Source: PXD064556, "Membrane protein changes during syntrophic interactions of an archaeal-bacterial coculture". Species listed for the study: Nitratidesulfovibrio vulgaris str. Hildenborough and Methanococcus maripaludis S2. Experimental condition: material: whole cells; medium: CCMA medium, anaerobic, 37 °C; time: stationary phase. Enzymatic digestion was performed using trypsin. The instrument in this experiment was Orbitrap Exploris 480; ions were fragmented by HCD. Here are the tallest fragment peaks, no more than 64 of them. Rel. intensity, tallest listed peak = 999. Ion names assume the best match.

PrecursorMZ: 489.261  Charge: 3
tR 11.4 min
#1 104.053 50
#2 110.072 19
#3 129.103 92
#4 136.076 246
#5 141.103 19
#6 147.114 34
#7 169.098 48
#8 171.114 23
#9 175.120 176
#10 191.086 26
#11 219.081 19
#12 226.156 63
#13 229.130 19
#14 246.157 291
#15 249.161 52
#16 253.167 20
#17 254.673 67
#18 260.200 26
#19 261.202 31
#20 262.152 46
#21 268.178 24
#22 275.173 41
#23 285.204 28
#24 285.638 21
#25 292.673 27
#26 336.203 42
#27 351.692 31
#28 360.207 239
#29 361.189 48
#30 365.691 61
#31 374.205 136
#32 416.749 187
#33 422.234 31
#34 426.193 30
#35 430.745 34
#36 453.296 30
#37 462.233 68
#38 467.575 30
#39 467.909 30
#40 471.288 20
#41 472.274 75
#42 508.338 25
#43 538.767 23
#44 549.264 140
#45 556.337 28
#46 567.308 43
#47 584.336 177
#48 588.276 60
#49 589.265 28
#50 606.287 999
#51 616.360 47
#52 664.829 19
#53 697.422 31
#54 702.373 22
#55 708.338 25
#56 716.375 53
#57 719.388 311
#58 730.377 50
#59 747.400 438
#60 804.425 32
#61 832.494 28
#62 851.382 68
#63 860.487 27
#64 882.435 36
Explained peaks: M immonium at 104.053 | Y immonium at 136.076 | int(PA-CO) at 141.103 | int(PA) at 169.098 | int(IG) at 171.114 | y1 at 175.120 | y2-NH3 at 229.130 | y2 at 246.157 | b2-NH3 at 268.178 | b2 at 285.204 | b5 2+ at 292.673 | b6-NH3 2+ at 365.691 | b6 2+ at 374.205 | b7-NH3 2+ at 422.234 | b7 2+ at 430.745 | b4 at 453.296 | y4 at 462.233 | y5 at 549.264 | a5 at 556.337 | b5-NH3 at 567.308 | b5 at 584.336 | y6-H2O at 588.276 | y6-NH3 at 589.265 | y6 at 606.287 | b6-NH3 at 730.377 | b6 at 747.400 | a7 at 832.494 | b7 at 860.487 | y8 at 882.435
First choice: KRPAMYIGSTDAR (99%)
PTMs: none | Chemical formula: C62H104N20O19S | Bond coverage: 9 of 12 | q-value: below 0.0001 | Neutral mass: 1464.761 Da | Residues the ladder does not order: K1-R2, P3-A4, T10-D11